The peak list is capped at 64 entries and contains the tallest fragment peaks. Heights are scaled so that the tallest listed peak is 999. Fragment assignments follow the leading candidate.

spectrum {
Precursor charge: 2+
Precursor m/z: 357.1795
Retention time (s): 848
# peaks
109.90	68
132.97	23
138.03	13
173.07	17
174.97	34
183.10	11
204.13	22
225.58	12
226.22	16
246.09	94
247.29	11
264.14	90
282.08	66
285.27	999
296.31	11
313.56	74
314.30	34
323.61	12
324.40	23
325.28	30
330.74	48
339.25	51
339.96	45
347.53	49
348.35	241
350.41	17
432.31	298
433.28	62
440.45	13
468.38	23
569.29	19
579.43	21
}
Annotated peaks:
204.13,y2
468.38,y4
174.97,b2
246.09,b3
348.35,precursor-H2O++
Match: SSATYGK
Confidence: 98%
Modifications: none
Precursor error: +7.4 ppm
Backbone bonds with an ion: 3 of 6
Order taken from the database: T4-Y5, G6-K7

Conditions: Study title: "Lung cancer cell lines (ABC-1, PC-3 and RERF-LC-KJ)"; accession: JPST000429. Organism(s): Homo sapiens. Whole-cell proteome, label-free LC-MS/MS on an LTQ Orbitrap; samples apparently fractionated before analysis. Experimental condition: strain: RERF-LC-KJ; material: cells; health: lung adenocarcinoma. The proteins underwent trypsin digestion. These are CID spectra acquired on LTQ Orbitrap. Low-resolution MS/MS; allow 0.5 m/z on fragment masses.